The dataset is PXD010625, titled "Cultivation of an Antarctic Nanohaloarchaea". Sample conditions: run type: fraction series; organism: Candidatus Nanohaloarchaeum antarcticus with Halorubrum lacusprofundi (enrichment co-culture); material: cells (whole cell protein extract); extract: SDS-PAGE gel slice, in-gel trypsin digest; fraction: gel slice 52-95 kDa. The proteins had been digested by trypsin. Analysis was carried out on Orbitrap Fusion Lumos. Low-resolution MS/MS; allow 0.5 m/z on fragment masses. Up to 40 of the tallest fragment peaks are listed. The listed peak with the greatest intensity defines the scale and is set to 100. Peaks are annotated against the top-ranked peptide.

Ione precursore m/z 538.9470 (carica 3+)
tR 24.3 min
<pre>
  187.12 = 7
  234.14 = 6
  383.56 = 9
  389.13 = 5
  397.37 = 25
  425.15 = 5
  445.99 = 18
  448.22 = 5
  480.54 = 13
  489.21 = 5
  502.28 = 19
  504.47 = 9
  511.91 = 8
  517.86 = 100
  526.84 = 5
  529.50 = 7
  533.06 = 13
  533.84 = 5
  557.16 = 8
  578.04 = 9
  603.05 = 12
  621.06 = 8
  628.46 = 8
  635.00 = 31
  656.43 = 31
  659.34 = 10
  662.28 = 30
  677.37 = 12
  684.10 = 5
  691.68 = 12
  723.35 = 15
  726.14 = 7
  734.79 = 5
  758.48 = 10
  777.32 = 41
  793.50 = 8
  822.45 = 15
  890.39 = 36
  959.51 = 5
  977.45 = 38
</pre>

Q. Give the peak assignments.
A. 234.14: y2 +SK, 723.35: y6, 822.45: y7 +V, 959.51: y8 +H, 480.54: y8²⁺, 557.16: b5, 656.43: b6 +V, 793.50: b7 +H, 397.37: b7²⁺, 504.47: b9²⁺ +VD, 578.04: b10²⁺ +M(ox), 635.00: b11²⁺ +N, 691.68: b12²⁺ +I, 734.79: b13²⁺ +S, 726.14: b13-H2O²⁺, 628.46: a6, 533.06: precursor-H2O³⁺

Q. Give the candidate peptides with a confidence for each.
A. ARLESVHVDM(ox)NISK
Probability correct: 0.99

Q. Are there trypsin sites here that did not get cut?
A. Count: 1. Location: after R2.

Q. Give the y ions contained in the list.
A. y2, y6, y7 and y8.

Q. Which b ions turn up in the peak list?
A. b5, b6, b7, b9, b10, b11, b12 and b13.